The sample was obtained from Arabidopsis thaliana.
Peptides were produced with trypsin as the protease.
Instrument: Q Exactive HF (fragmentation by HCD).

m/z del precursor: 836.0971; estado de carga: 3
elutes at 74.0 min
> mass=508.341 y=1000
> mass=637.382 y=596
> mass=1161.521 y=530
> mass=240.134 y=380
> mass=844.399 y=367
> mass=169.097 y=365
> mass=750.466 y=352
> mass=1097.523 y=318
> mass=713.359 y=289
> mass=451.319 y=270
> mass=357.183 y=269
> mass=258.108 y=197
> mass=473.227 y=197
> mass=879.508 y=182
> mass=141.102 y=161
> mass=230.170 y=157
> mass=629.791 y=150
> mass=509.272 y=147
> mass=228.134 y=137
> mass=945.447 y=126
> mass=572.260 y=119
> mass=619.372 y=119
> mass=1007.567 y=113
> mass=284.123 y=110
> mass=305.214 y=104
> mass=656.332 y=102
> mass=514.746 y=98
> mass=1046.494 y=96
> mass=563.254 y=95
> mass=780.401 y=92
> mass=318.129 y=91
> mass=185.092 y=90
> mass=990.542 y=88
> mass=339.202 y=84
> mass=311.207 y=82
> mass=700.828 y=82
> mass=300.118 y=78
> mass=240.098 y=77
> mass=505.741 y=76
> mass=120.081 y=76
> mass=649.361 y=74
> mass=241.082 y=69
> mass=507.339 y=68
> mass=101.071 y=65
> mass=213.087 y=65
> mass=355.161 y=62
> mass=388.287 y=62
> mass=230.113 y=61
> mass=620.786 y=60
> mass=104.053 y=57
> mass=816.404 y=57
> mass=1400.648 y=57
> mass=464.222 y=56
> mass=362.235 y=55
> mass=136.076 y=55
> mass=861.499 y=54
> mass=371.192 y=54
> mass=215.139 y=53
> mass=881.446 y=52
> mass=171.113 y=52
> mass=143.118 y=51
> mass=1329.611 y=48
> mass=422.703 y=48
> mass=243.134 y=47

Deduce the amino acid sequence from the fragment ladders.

The precursor at m/z 836.0971, charge 3+, has a neutral mass of 2505.269 Da.

Stepping through the y ions from the C-terminus, beginning from water plus a proton (19.018):
y1 451.319: +432.301 = K(+304.21)
y2 508.341: +57.022 = G
y3 637.382: +129.041 = E
y4 750.466: +113.084 = L/I
y5 879.508: +129.042 = E
y6 1007.567: +128.059 = Q
Remaining mass between the last y ion and MH+: 1498.71 = a stretch that the mass alone does not identify

From the N-terminus, the b series, with one proton (1.007) as its origin:
b1 362.235: +361.228 = G with the terminal +304.21
b2 509.272: +147.037 = M(+15.99)
b3 656.332: +147.060 = F
b4 713.359: +57.027 = G
b5 844.399: +131.040 = M
b6 945.447: +101.048 = T
b7 1046.494: +101.047 = T
b8 1161.521: +115.027 = D
b10 1329.611: +168.090 = a gap that could be A + P
b11 1400.648: +71.037 = A

Between the cleavages of b 1400.648 and y 1007.567, by the precursor mass: 99.07 = V

Together the steps give [TMTpro]-GM[Oxidation]FGMTTD(168.090 Da)AVQELEGK[TMTpro], with each open stretch written as its mass. Any L could be I.

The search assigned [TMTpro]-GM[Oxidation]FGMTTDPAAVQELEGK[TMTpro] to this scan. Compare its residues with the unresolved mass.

168.090: PA, 168.090 by calculation
The peptide's calculated mass is 2505.274 Da.

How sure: confident
Identified fragments: 508.341 [y2], 637.382 [y3], 1161.521 [b8], 240.134 [internal PAA], 844.399 [b5], 169.097 [internal PA], 750.466 [y4], 1097.523 [b8-CH4SO], 713.359 [b4], 451.319 [y1], 258.108 [internal QE], 879.508 [y5], 141.102 [internal PA-CO], 509.272 [b2], 228.134 [internal VQ], 945.447 [b6], 619.372 [y3-H2O], 1007.567 [y6], 284.123 [internal DPA], 305.214 [cleaved tag], 656.332 [b3], 1046.494 [b7], 780.401 [b5-CH4SO], 318.129 [internal TTD], 185.092 [internal DP-CO], 990.542 [y6-NH3], 339.202 [internal PAAV], 300.118 [internal TTD-H2O], 240.098 [internal QE-H2O], 120.081 [Imm-F], 649.361 [b4-CH4SO], 101.071 [Imm-Q], 213.087 [internal DP], 355.161 [internal DPAA], 230.113 [internal QE-CO], 104.053 [Imm-M], 816.404 [a5], 1400.648 [b11], 362.235 [b1], 861.499 [y5-H2O], 371.192 [internal QEL], 215.139 [internal EL-CO], 881.446 [b6-CH4SO], 171.113 [internal AV], 143.118 [internal AV-CO], 1329.611 [b10], 243.134 [internal EL]